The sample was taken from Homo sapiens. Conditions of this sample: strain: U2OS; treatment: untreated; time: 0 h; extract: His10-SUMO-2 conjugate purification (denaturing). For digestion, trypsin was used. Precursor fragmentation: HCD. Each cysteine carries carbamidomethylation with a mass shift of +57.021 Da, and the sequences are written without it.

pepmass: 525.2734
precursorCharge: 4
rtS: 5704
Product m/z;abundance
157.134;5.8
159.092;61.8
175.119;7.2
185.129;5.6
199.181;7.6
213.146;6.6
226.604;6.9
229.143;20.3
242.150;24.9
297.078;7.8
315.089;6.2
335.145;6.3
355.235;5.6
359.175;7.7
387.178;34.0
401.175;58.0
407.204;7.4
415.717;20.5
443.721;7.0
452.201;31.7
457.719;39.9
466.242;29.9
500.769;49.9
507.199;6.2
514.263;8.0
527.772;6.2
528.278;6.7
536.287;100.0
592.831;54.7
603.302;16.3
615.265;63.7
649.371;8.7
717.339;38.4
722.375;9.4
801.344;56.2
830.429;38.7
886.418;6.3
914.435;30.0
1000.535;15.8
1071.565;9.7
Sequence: [Carbamyl]-RHDYWLLAGIINHGYAR [firm]
Theoretical neutral mass: 2097.0657 Da | Precursor mass error: -0.6 ppm | Matched intensity: 87% | Cleavages seen: 11 of 16 | Protein match: Chromodomain-helicase-DNA-binding protein 4 (CHD4, Q14839)
Matched peaks: y(10)²⁺ = 536.287, b(4) = 615.265, imm W = 159.092, b(5)²⁺ = 401.175, b(5) = 801.344, y(11)²⁺ = 592.831, y(9)²⁺ = 500.769, b(6)²⁺ = 457.719, y(7) = 830.429, y(6) = 717.339, b(3) = 452.201, b(6) = 914.435, y(4) = 466.242, internal-LAG = 242.150, y(7)²⁺ = 415.717, y(5) = 603.302, y(9) = 1000.535, y(10) = 1071.565, y(12)²⁺ = 649.371, b(7)²⁺ = 514.263, y(6)²⁺ = 359.175, y(7)-NH3²⁺ = 407.204, y(1) = 175.119, b(3)²⁺ = 226.604, y(10)-NH3²⁺ 13C = 528.278, y(10)-NH3²⁺ = 527.772, internal-LA-CO = 157.134, internal-LA = 185.129, internal-LLAG = 355.235